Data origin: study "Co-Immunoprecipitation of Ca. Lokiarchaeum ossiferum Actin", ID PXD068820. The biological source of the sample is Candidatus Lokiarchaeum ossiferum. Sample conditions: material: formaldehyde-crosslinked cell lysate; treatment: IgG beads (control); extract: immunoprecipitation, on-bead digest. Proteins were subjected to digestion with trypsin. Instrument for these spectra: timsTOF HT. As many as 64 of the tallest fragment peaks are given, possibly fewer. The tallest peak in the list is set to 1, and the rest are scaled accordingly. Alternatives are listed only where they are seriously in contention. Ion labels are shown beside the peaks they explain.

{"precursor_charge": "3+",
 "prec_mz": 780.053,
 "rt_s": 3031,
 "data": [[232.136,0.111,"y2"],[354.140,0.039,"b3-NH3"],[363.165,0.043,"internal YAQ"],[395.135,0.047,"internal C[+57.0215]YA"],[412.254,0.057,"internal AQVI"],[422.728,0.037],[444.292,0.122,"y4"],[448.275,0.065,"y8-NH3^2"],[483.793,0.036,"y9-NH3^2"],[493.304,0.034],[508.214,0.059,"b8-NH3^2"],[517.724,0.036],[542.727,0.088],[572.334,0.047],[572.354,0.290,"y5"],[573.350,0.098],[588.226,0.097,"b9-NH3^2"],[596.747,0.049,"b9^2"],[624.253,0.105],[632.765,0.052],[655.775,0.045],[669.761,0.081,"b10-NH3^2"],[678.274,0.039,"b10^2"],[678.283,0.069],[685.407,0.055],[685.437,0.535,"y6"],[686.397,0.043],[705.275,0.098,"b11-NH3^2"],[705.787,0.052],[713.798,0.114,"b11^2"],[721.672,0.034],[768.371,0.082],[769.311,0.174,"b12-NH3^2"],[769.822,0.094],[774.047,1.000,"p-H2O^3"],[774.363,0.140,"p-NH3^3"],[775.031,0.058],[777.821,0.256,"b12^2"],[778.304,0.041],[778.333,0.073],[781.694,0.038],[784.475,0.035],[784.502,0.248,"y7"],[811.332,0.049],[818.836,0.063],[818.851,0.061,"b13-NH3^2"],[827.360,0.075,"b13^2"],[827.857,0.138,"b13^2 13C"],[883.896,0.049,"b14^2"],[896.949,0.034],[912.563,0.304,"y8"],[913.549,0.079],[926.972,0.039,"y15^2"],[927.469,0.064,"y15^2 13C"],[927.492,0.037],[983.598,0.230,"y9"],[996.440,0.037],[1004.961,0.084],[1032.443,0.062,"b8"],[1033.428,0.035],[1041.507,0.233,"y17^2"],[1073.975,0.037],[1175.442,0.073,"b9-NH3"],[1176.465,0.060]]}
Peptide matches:
1. QQNDDRFQC[+57.0215]YAQVIQIVGR (0.99)
Modified residues: carbamidomethylation on C9
Formula: C99H156N32O32S
Theoretical neutral mass: 2337.1284 Da
Intensity explained: 74%
Organism: Candidatus Lokiarchaeum